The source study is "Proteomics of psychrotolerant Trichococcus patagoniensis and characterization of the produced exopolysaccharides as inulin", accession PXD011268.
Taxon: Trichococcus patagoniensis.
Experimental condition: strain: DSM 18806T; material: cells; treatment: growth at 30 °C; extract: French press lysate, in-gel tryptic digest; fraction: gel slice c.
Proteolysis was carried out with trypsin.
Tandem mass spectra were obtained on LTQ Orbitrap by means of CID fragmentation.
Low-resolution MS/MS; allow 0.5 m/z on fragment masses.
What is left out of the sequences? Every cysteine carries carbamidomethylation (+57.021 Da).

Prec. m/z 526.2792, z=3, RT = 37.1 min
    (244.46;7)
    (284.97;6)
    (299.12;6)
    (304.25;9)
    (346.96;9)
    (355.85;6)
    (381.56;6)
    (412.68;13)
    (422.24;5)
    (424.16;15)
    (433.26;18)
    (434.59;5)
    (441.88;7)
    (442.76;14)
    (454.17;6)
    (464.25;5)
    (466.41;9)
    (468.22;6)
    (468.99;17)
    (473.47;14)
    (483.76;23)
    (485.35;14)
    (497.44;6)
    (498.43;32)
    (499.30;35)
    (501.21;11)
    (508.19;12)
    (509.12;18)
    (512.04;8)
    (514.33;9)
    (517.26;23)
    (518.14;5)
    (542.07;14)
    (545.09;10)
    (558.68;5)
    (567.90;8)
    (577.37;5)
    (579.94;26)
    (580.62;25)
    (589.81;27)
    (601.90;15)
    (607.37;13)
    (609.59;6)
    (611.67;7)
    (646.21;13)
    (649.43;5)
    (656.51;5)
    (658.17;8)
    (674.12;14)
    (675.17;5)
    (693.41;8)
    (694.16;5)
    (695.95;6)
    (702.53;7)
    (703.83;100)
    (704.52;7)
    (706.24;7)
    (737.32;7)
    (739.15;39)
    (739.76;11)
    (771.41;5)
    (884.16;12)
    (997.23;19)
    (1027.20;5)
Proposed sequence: VADLLDKEIFEER
Confidence: secure, 99%
Calculated mass: 1575.8144 Da
Mass error: +0.8 ppm
Explained intensity: 39%
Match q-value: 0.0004
Protein: Adenylosuccinate synthetase (purA, A0A2T5IIK4)
Order not fixed by the main ion series: D6-E8, F10-R13
What each peak is: y11++ = 703.83, y12++ = 739.15, b9++ = 499.30, y9++ = 589.81, y4 = 579.94, y9-H2O++ = 580.62, b9 = 997.23, b8++ = 442.76, y10++ = 646.21, b8 = 884.16, y5++ = 346.96, b5 = 512.04